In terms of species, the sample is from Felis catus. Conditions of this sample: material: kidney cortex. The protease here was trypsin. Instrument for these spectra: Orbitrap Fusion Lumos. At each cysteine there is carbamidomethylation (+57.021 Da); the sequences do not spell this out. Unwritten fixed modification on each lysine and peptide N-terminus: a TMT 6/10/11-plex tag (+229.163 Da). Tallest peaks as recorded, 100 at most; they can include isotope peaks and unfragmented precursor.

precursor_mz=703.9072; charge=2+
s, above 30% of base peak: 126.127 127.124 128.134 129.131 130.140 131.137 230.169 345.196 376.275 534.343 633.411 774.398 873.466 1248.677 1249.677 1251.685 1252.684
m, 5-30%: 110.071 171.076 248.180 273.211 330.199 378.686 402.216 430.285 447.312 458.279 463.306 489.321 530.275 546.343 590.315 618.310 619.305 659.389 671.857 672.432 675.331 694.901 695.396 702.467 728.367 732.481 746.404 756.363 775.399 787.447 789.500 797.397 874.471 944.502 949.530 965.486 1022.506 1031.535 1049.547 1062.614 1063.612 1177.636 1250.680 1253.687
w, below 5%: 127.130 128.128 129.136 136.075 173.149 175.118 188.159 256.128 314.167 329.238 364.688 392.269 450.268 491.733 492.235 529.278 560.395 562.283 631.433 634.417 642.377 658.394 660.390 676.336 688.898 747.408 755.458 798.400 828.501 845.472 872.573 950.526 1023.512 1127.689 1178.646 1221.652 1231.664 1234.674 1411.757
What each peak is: 127.124 [reporter ion]; 131.137 [reporter ion]; 126.127 [reporter ion]; 129.131 [reporter ion]; 230.169 [tag ion]; 774.398 [b5]; 345.196 [b1]; 128.134 [reporter ion]; 633.411 [y4]; 130.140 [reporter ion]; 873.466 [b6]; 534.343 [y3]; 376.275 [y1]; 675.331 [b4]; 944.502 [b7]; 949.530 [y7]; 746.404 [a5]; 458.279 [b2]; 789.500 [y6]; 463.306 [y2]; 1062.614 [y8]; 618.310 [b3]; 430.285 [a2]; 1031.535 [b8]; 694.901 [p-18^2+]; 590.315 [a3]; 732.481 [y5]; 775.399 [b5 isotope]; 1063.612 [y8 isotope]; 874.471 [b6 isotope]; 747.408 [a5 isotope]; 634.417 [y4 isotope]; 128.128 [reporter ion]; 845.472 [a6]; 950.526 [y7 isotope]; 676.336 [b4 isotope]; 127.130 [reporter ion]; 129.136 [reporter ion]
Call: DLCGVVASK, 99%
Modifications: only the fixed ones
Monoisotopic mass: 1405.8005 Da
Precursor error: -0.5 ppm
Share of listed intensity explained: 65%
Cleavages seen: 8 of 8
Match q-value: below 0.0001
Protein: Ribonuclease inhibitor (RNH1, A0ABI7W5Q9)
Protein's organism: Felis catus
Measured neutral mass: 1405.800 Da
Order not shown by the fragments: none
Likely co-fragmented peptide: SNMGHPEPASGLAALAK, 3+, precursor 703.72. Ions: 447.312 [y2]; 560.395 [y3]; 562.283 [b3]; 619.305 [b4]; 631.433 [y4]; 702.467 [y5]; 756.363 [b5]; 872.573 [y7]; 1127.689 [y10]